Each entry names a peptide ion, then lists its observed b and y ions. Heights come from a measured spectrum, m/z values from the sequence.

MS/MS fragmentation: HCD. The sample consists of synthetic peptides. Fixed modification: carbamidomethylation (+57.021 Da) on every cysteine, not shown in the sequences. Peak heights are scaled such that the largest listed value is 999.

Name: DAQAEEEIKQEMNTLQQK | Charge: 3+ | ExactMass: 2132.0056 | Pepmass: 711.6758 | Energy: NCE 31
Ion m/z | Abund | Annotation
:--- | :--- | :---
138.089 | 25 | y_2++
147.113 | 603 | y_1
187.071 | 999 | b_2
275.171 | 311 | y_2
315.130 | 735 | b_3
386.167 | 252 | b_4
403.230 | 116 | y_3
496.247 | 151 | y_8++
515.210 | 88 | b_5
516.314 | 273 | y_4
560.277 | 141 | y_9++
617.362 | 200 | y_5
644.252 | 25 | b_6
680.866 | 176 | y_11++
731.405 | 357 | y_6
773.295 | 29 | b_7
809.357 | 43 | b_14++
862.445 | 344 | y_7
874.430 | 76 | y_14++
886.379 | 168 | b_8
909.949 | 210 | y_15++
929.928 | 30 | b_16++
973.978 | 272 | y_16++
991.488 | 293 | y_8
1119.546 | 334 | y_9
1247.641 | 155 | y_10
1360.725 | 13 | y_11

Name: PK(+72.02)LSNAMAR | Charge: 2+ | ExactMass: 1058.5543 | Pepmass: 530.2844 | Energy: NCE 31
Ion m/z | Abund | Annotation
:--- | :--- | :---
175.119 | 597 | y_1
246.156 | 61 | y_2
298.176 | 633 | b_2
325.158 | 34 | y_6++
377.197 | 52 | y_3
411.260 | 137 | b_3
448.234 | 65 | y_4
481.758 | 53 | y_8++
498.292 | 47 | b_4
562.277 | 132 | y_5
612.335 | 31 | b_5
649.309 | 660 | y_6
683.372 | 59 | b_6
762.393 | 999 | y_7
962.509 | 391 | y_8

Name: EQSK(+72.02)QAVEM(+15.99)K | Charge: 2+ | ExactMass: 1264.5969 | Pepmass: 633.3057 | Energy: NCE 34
Ion m/z | Abund | Annotation
:--- | :--- | :---
147.113 | 289 | y_1
258.108 | 418 | b_2
294.148 | 919 | y_2
345.140 | 44 | b_3
422.214 | 46 | b_7++
423.191 | 705 | y_3
461.239 | 150 | y_7++
522.259 | 630 | y_4
593.296 | 999 | y_5
721.355 | 636 | y_6
843.421 | 73 | b_7
921.471 | 225 | y_7
1008.503 | 793 | y_8